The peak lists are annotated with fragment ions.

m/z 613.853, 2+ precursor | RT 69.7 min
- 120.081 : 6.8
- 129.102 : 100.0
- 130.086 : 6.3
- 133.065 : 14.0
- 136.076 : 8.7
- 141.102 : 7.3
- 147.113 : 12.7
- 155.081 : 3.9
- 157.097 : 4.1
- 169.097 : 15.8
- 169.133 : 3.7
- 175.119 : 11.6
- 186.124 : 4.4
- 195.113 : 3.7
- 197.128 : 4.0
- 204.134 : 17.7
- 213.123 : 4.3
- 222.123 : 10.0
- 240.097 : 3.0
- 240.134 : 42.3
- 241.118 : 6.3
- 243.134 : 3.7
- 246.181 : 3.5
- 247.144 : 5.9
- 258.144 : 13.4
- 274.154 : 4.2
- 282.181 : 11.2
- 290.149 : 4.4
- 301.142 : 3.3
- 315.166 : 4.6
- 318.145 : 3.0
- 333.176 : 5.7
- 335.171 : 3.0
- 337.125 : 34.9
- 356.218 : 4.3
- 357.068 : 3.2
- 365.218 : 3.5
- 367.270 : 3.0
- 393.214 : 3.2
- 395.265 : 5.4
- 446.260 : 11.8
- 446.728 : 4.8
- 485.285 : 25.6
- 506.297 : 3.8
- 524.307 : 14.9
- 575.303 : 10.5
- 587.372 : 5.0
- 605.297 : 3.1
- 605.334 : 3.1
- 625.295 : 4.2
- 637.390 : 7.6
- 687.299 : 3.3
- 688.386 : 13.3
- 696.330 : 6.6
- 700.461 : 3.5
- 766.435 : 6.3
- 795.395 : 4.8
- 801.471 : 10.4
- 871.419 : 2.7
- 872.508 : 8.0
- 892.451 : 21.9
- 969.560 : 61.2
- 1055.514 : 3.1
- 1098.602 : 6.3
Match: not identified
Neutral mass: 1225.691 Da

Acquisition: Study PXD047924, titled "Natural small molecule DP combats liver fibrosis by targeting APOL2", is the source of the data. Source organism: Homo sapiens. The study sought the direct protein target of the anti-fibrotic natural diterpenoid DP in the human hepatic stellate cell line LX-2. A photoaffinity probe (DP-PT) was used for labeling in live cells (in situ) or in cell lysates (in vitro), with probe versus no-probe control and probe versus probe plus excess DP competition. Sample conditions: strain: LX-2; material: hepatic stellate cells (live-cell labeling); comparison: 20 µM DP-PT probe versus 20 µM DP-PT probe plus 100 µM DP. Digestion: trypsin. Note that the data were acquired on Q Exactive with HCD fragmentation.